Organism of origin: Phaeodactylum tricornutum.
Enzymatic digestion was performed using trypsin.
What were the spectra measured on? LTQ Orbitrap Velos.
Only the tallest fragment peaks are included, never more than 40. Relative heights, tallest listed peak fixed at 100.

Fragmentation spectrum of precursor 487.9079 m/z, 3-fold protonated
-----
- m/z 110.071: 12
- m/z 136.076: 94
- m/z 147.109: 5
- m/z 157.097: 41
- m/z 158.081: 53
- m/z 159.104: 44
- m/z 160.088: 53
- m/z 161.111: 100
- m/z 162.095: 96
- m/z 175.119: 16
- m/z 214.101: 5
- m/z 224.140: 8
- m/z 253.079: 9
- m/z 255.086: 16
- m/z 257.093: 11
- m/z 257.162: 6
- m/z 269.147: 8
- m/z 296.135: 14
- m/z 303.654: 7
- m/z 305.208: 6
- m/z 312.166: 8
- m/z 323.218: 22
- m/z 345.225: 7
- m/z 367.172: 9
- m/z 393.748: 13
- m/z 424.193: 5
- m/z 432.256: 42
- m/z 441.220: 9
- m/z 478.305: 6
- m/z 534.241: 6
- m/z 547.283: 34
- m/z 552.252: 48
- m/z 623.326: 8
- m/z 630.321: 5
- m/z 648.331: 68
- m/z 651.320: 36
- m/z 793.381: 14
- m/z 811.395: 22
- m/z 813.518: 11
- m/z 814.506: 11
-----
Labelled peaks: 175.119 [y1], 345.225 [y3], 432.256 [y4], 547.283 [y5], 648.331 [y6], 811.395 [y7], 296.135 [b3], 367.172 [b4], 424.193 [b5], 552.252 [b6], 651.320 [b7], 257.162 [y2-NH3], 630.321 [y6-H2O], 793.381 [y7-H2O], 534.241 [b6-H2O], 623.326 [a7], 110.071 [H immonium], 136.076 [Y immonium]
First choice: TGHAGQVYTDSAVR [very strong, 99%]
Explained intensity: 45% | Observed mass: 1460.702 Da